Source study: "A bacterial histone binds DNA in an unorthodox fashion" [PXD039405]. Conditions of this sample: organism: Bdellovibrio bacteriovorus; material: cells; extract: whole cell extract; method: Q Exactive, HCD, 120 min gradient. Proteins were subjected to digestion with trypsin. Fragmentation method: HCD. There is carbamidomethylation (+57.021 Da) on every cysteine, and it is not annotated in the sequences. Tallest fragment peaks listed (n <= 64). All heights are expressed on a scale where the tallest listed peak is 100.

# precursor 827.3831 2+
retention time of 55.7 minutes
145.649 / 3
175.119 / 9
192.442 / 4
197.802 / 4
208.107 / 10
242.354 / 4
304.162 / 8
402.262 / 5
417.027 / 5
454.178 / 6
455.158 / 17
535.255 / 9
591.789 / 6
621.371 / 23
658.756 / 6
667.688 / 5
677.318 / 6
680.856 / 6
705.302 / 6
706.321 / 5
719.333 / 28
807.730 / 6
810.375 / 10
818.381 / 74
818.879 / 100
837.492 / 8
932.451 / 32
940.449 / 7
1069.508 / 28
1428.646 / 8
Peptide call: QPMDIHNVGTQEER, probability 99%
PTMs: none | Formula: C67H108N22O25S | Mass error: -3.6 ppm | Intensity explained: 77% | Backbone bonds with an ion: 7 of 13 | From protein: Oligopeptide ABC transporter, ATP-binding protein (appF, Q6ML32) | Residues the ladder does not order: Q1-P2, M3-D4, N7-V8, G9-E12
Peak annotations:
* 175.119 = y1
* 208.107 = b2-H2O
* 304.162 = y2
* 454.178 = b4-H2O
* 455.158 = b4-NH3
* 535.255 = y9^2+
* 591.789 = y10^2+
* 705.302 = b6-NH3
* 706.321 = y12-NH3^2+
* 719.333 = y6
* 818.381 = prec-H2O^2+
* 818.879 = prec-NH3^2+
* 932.451 = y8
* 1069.508 = y9
* 1428.646 = y12